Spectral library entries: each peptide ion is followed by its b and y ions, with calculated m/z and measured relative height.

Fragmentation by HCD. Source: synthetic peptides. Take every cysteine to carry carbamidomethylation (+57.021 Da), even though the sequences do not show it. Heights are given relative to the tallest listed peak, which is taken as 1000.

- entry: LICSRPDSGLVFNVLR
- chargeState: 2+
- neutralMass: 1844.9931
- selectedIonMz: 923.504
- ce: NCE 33
#, mass, I, Ion
1, 842.419, 1000, b7
2, 1004.589, 880, y9
3, 1216.668, 720, y11
4, 175.119, 610, y1
5, 630.339, 380, b5
6, 1198.625, 190, b11
7, 730.372, 140, b13^2
8, 1099.556, 140, b10
9, 387.206, 130, b3
10, 599.816, 100, b11^2
11, 227.175, 90, b2
12, 747.451, 90, y6
13, 1459.736, 90, b13
14, 648.383, 80, y5
15, 288.203, 70, y2
16, 779.906, 70, b14^2
17, 810.420, 70, y14^2
18, 1119.616, 70, y10
19, 1558.805, 70, b14
20, 501.314, 60, y4
21, 686.888, 60, y12^2
22, 917.557, 60, y8
23, 1345.693, 60, b12
24, 550.282, 50, b10^2
25, 860.535, 40, y7
26, 986.472, 40, b9
27, 673.350, 30, b12^2
28, 929.451, 30, b8
//

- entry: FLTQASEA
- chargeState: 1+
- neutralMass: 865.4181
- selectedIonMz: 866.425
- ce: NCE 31
#, mass, I, Ion
1, 261.160, 1000, b2
2, 561.303, 440, b5
3, 362.207, 350, b3
4, 490.266, 270, b4
5, 505.225, 200, y5
6, 377.167, 180, y4
7, 648.335, 120, b6
8, 306.130, 90, y3
9, 606.273, 80, y6
//

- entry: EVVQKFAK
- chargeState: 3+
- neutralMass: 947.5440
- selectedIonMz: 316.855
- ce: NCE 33
#, mass, I, Ion
1, 147.113, 1000, y1
2, 183.113, 930, y3^2
3, 365.218, 570, y3
4, 218.150, 490, y2
5, 493.313, 260, y4
6, 621.372, 200, y5
7, 229.118, 190, b2
8, 720.440, 50, y6
9, 328.187, 30, b3
//

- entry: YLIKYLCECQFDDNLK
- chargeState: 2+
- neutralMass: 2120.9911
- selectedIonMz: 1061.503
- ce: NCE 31
#, mass, I, Ion
1, 277.155, 1000, b2
2, 866.887, 780, y13^2
3, 1328.525, 590, y10
4, 923.429, 560, y14^2
5, 1441.609, 560, y11
6, 1604.672, 530, y12
7, 681.397, 460, b5
8, 1039.451, 350, y8
9, 794.481, 330, b6
10, 390.239, 250, b3
11, 1168.494, 230, y9
12, 374.240, 210, y3
13, 489.267, 190, y4
14, 518.334, 190, b4
15, 147.113, 90, y1
16, 604.294, 90, y5
17, 1083.554, 80, b8
18, 979.971, 70, y15^2
19, 1371.644, 70, b10
20, 260.197, 60, y2
21, 954.512, 60, b7
//

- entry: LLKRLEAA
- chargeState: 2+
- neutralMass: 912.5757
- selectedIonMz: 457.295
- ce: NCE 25
#, mass, I, Ion
1, 687.415, 1000, y6
2, 412.771, 410, b7^2
3, 400.753, 350, y7^2
4, 344.211, 260, y6^2
5, 227.175, 240, b2
6, 377.253, 240, b6^2
7, 800.499, 210, y7
8, 753.498, 190, b6
9, 161.092, 150, y2
10, 559.320, 150, y5
11, 624.456, 50, b5
12, 824.535, 50, b7
13, 511.371, 30, b4
14, 403.219, 20, y4
15, 290.135, 10, y3
//

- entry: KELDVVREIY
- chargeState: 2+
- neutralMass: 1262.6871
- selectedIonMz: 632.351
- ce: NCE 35
#, mass, I, Ion
1, 1006.557, 1000, y8
2, 1135.599, 676, y9
3, 778.446, 577, y6
4, 893.473, 577, y7
5, 679.377, 268, y5
6, 485.272, 240, b8^2
7, 182.081, 183, y1
8, 258.145, 183, b2
9, 541.814, 183, b9^2
10, 580.309, 169, y4
11, 371.229, 141, b3
12, 486.256, 127, b4
13, 969.536, 70, b8
14, 684.393, 56, b6
15, 420.751, 42, b7^2
16, 585.324, 42, b5
17, 295.165, 28, y2
18, 1082.620, 28, b9
19, 840.494, 14, b7
//

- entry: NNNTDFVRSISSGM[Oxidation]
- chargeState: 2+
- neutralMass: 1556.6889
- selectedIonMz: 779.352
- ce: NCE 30
#, mass, I, Ion
1, 223.075, 1000, y2
2, 166.053, 920, y1
3, 229.093, 760, b2
4, 753.356, 620, y7
5, 310.107, 600, y3
6, 397.139, 540, y4
7, 1114.520, 510, y10
8, 999.493, 430, y9
9, 1215.567, 400, y11
10, 1161.565, 390, b10
11, 852.424, 370, y8
12, 1329.610, 320, y12
13, 1248.597, 270, b11
14, 343.136, 260, b3
15, 444.184, 150, b4
16, 1335.629, 130, b12
17, 961.449, 100, b8
18, 1392.650, 100, b13
19, 1048.481, 80, b9
//

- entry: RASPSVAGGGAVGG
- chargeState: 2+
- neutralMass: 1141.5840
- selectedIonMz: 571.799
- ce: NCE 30
#, mass, I, Ion
1, 911.469, 1000, b11
2, 420.720, 750, b10^2
3, 840.432, 330, b10
4, 456.238, 290, b11^2
5, 392.209, 200, b9^2
6, 669.368, 150, b7
7, 232.129, 130, y3
8, 598.331, 110, b6
9, 133.061, 70, y2
10, 1010.538, 70, b12
11, 335.188, 50, b7^2
12, 363.698, 50, b8^2
13, 505.773, 50, b12^2
14, 726.389, 50, b8
15, 315.178, 40, b3
16, 783.411, 40, b9
17, 545.268, 20, y8
//

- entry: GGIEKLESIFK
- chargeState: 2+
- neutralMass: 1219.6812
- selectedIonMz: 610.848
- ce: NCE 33
#, mass, I, Ion
1, 147.113, 1000, y1
2, 294.181, 950, y2
3, 736.424, 770, y6
4, 864.519, 650, y7
5, 993.562, 460, y8
6, 228.134, 450, b3
7, 494.297, 340, y4
8, 598.356, 330, b6
9, 623.340, 330, y5
10, 814.430, 310, b8
11, 927.515, 310, b9
12, 357.177, 270, b4
13, 485.272, 270, b5
14, 497.284, 230, y8^2
15, 727.398, 210, b7
16, 582.337, 180, y10^2
17, 432.763, 150, y7^2
18, 553.826, 150, y9^2
19, 1074.583, 110, b10
20, 407.265, 80, y3
21, 407.719, 30, b8^2
22, 115.050, 10, b2
//

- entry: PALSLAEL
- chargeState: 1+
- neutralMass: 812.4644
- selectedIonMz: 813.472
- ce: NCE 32
#, mass, I, Ion
1, 369.213, 1000, b4
2, 169.097, 759, b2
3, 282.181, 722, b3
4, 553.334, 405, b6
5, 482.297, 329, b5
6, 682.377, 316, b7
7, 332.182, 51, y3
8, 445.266, 51, y4
9, 532.298, 51, y5
10, 261.145, 38, y2
//

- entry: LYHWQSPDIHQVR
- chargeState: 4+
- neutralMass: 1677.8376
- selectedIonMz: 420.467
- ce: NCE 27
#, mass, I, Ion
1, 326.698, 1000, y5^2
2, 522.592, 920, y12^3
3, 432.738, 720, y7^2
4, 270.156, 580, y4^2
5, 468.237, 560, y11^3
6, 402.246, 510, y3
7, 539.305, 470, y4
8, 476.254, 390, y8^2
9, 633.323, 300, y10^2
10, 414.214, 210, b3
11, 951.501, 140, y8
12, 864.469, 130, y7
13, 652.389, 120, y5
14, 767.416, 120, y6
15, 274.187, 110, y2
16, 175.119, 100, y1
17, 288.828, 100, y7^3
18, 384.212, 100, y6^2
19, 728.352, 70, b5
20, 815.383, 50, b6
21, 364.679, 40, b5^2
22, 600.293, 40, b4
23, 1027.463, 40, b8
24, 277.155, 20, b2
25, 408.195, 20, b6^2
26, 514.235, 20, b8^2
27, 300.650, 10, b4^2
28, 317.838, 10, y8^3
29, 422.551, 10, y10^3
30, 701.852, 10, y11^2
31, 1079.559, 10, y9
//

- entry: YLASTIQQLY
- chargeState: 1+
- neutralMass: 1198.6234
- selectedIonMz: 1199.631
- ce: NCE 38
#, mass, I, Ion
1, 277.155, 1000, b2
2, 348.192, 430, b3
3, 182.081, 130, y1
4, 295.165, 80, y2
5, 435.224, 60, b4
6, 536.271, 50, b5
7, 649.356, 10, b6
8, 777.414, 10, b7
//

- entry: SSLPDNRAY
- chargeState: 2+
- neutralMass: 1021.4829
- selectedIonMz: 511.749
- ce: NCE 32
#, mass, I, Ion
1, 735.342, 1000, y6
2, 368.175, 500, y6^2
3, 523.262, 300, y4
4, 638.289, 160, y5
5, 175.071, 70, b2
6, 848.426, 50, y7
7, 424.717, 40, y7^2
8, 182.081, 20, y1
9, 409.219, 10, y3
//

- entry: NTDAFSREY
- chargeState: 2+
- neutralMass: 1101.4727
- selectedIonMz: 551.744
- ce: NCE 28
#, mass, I, Ion
1, 887.389, 1000, y7
2, 701.325, 600, y5
3, 772.362, 600, y6
4, 554.257, 440, y4
5, 216.098, 410, b2
6, 331.125, 110, b3
7, 402.162, 80, b4
8, 182.081, 70, y1
9, 467.225, 70, y3
10, 988.437, 60, y8
11, 921.406, 30, b8
12, 351.166, 20, y5^2
13, 494.722, 20, y8^2
14, 792.363, 20, b7
//